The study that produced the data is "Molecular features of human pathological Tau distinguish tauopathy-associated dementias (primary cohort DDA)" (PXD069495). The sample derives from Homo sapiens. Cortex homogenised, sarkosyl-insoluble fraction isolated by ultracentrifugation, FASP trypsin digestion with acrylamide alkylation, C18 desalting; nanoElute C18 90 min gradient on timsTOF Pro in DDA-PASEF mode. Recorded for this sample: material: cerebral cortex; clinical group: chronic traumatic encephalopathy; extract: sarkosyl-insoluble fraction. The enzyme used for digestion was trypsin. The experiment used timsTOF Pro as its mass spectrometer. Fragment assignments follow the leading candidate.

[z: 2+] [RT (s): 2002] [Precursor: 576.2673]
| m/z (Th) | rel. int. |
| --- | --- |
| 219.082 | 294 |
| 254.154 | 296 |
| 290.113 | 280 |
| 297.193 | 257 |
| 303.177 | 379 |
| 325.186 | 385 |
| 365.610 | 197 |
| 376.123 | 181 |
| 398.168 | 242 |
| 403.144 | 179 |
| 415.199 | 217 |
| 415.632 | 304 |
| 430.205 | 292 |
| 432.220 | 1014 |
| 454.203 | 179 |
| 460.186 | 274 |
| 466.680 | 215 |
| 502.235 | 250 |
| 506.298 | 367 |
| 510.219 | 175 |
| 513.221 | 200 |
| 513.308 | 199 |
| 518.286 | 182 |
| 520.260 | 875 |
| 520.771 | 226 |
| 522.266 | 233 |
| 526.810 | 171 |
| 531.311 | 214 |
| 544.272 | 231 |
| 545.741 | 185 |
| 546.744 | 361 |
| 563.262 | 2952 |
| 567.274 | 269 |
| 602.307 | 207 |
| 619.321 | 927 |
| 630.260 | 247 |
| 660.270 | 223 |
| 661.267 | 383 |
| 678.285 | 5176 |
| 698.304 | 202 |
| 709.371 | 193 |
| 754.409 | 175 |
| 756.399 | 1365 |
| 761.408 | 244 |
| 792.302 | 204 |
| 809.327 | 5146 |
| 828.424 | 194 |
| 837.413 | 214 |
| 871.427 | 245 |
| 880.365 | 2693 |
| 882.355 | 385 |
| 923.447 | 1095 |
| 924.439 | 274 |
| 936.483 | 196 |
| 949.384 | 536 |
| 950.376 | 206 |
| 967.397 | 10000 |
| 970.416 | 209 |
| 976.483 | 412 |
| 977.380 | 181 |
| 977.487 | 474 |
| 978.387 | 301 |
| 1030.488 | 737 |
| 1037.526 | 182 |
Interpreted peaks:
y2 +QR 303.18
y3 +E 432.22
y4 +M 563.26
y5 +D 678.29
y6 +M 809.33
y7 +A 880.37
y8 +S 967.40
y5-H2O 660.27
y5-NH3 661.27
y6-NH3 792.30
y8-H2O 949.38
y8-NH3 950.38
b4-H2O 325.19
Best candidate: ALSAMDMEQR
Estimated confidence: 0.99
Elemental formula: C45H78N14O17S2
Monoisotopic mass: 1150.5111 Da
Error: +7.8 ppm
Share of listed intensity explained: 64%
Protein match: Glutaminase kidney isoform, mitochondrial (GLS, O94925)
Measured neutral mass: 1150.520 Da
Specificity: one end was not made by the enzyme